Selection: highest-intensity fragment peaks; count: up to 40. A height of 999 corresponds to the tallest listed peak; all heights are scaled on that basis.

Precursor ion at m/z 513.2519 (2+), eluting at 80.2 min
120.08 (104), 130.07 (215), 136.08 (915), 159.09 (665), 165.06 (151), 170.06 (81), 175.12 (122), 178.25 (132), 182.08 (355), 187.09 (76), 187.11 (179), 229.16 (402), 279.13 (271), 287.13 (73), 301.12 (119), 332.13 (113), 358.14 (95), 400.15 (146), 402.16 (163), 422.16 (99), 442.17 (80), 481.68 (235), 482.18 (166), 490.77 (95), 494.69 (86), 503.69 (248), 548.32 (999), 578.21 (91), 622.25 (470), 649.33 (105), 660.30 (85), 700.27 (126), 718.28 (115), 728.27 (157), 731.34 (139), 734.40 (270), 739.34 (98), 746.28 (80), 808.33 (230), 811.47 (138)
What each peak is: y1 (182.08) | b3 (332.13) | b6 (660.30) | b7 (731.34) | immonium Y (136.08)
Suggested sequence: MEALSQALY
Chance of being right: 0.75
Alternatives: anything else - 0.25
Precursor neutral mass: 1024.489 Da

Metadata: The analysed material came from Moorella thermoacetica ATCC 39073. Sample details: strain: ATCC 39073. Digestion enzyme: trypsin. Instrument = Orbitrap Fusion Lumos; fragmentation = HCD.